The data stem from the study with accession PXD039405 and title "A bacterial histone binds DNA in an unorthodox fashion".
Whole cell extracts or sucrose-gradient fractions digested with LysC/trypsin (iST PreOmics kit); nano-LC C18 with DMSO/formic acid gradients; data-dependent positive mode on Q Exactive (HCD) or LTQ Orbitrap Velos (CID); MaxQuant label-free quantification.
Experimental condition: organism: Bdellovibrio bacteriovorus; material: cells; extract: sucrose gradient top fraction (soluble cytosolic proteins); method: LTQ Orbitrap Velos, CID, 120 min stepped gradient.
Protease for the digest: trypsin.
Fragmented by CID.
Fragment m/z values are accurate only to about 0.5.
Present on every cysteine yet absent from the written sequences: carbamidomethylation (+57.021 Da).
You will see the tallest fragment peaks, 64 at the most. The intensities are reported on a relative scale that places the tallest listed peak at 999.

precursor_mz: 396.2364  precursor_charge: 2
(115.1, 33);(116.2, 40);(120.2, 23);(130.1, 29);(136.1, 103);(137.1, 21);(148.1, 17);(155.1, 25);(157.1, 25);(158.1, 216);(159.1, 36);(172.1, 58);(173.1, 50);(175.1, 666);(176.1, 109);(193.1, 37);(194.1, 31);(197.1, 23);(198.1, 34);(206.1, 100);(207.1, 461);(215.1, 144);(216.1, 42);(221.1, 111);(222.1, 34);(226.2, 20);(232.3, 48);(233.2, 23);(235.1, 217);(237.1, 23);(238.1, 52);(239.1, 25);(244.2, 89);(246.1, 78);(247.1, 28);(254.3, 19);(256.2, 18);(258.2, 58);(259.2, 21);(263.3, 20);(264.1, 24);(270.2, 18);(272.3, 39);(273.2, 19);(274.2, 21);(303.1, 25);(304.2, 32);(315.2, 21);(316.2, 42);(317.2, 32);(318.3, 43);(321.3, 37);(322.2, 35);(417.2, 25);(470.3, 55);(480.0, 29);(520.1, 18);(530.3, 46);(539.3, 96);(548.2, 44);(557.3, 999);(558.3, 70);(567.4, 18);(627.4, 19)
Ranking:
1) SFSLLPK (fair)
Annotation:
y2: 244.2
y4: 470.3
y5: 557.3
b2: 235.1
b5: 548.2
y2-H2O: 226.2
y5-H2O: 539.3
b3-H2O: 304.2
b4-H2O: 417.2
b5-H2O: 530.3
a2: 207.1
y5 13C: 558.3